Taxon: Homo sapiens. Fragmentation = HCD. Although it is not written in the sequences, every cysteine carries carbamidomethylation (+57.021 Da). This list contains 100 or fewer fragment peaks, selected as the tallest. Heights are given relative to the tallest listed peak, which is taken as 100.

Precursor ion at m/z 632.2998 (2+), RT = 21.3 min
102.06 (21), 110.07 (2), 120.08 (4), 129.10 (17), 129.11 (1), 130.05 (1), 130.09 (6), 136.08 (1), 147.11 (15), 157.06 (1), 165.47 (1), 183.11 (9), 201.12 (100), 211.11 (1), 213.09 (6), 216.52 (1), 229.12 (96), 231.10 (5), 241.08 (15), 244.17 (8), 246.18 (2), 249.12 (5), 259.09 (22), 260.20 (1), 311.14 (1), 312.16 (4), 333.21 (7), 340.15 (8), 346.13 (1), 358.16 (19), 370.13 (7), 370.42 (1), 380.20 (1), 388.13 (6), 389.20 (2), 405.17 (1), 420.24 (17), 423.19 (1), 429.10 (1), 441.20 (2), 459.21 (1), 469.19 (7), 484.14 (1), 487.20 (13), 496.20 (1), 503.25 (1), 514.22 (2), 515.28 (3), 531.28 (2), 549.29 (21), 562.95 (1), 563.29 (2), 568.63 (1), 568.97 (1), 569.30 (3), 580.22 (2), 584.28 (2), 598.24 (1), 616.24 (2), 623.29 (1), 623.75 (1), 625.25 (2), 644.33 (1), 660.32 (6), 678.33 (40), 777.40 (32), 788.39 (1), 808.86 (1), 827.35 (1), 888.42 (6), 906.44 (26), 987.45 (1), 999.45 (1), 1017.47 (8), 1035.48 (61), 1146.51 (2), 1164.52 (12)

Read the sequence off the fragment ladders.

The neutral mass is 1262.585 Da for the 2+ precursor at m/z 632.2998.

Starting from water plus a proton (19.018), the y series reads from the C-terminus:
y1 147.11: +128.09 = K
y2 246.18: +99.07 = V
y3 333.21: +87.03 = S
y4 420.24: +87.03 = S
y5 549.29: +129.05 = E
y6 678.33: +129.04 = E
y7 777.40: +99.07 = V
y8 906.44: +129.04 = E
y9 1035.48: +129.04 = E
y10 1164.52: +129.04 = E
Between the last y ion and the whole peptide (MH+): 99.07 = V

b ions: N-terminus first, starting mass one proton (1.007):
b2 229.12: +228.11 = a mass that would fit D + L/I, or E + V, or M + P
b3 358.16: +129.04 = E
b4 487.20: +129.04 = E

Answer: the peptide is VEEEVEESSVK, with calculated mass 1262.588 Da.

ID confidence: 99%
Annotation: 102.06 is E immonium, 129.10 is y1-H2O, 130.09 is y1-NH3, 147.11 is y1, 201.12 is a2, 211.11 is b2-H2O, 229.12 is b2, 231.10 is internal EE-CO, 241.08 is internal EE-H2O, 246.18 is y2, 259.09 is internal EE, 333.21 is y3, 340.15 is b3-H2O, 346.13 is internal EES, 358.16 is b3, 370.13 is internal EEE-H2O, 380.20 is y7-H2O++, 388.13 is internal EEE, 389.20 is y7++, 420.24 is y4, 459.21 is a4, 469.19 is b4-H2O, 487.20 is b4, 531.28 is y5-H2O, 549.29 is y5, 660.32 is y6-H2O, 678.33 is y6, 777.40 is y7, 888.42 is y8-H2O, 906.44 is y8, 1017.47 is y9-H2O, 1035.48 is y9, 1146.51 is y10-H2O, 1164.52 is y10